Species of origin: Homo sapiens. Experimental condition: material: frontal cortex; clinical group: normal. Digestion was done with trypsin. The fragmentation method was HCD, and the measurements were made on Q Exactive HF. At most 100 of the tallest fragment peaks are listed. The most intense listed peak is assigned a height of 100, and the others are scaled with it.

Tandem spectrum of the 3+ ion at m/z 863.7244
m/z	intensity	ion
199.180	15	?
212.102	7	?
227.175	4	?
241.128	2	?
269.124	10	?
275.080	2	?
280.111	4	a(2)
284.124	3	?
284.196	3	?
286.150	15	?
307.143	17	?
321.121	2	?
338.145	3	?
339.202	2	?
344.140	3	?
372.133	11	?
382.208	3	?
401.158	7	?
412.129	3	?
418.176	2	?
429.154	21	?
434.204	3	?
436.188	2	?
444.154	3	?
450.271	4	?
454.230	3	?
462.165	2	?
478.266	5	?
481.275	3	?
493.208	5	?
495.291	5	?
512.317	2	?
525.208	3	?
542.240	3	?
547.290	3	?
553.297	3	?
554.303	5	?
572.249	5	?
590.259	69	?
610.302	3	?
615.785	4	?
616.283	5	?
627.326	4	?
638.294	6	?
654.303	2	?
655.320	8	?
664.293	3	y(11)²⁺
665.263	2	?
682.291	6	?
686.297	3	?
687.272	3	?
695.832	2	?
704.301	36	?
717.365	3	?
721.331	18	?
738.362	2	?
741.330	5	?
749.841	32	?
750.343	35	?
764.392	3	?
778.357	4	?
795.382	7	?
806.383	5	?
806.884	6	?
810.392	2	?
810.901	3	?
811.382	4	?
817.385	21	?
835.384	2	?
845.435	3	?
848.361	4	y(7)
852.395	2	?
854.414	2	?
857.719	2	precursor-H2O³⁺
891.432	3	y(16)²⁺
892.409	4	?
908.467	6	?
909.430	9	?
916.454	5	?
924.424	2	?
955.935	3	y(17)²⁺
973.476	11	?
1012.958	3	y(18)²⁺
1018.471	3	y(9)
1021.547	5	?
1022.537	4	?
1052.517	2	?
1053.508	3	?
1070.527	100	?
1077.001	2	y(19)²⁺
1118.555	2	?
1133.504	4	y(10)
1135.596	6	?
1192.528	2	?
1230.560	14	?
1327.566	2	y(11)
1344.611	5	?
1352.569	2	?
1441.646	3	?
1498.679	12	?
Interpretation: C[Carbamidomethyl]FEKNEAIQAAH[Carbamidomethyl]DAVAQEGQC[Carbamidomethyl]R [40%]
Precursor neutral mass: 2588.151 Da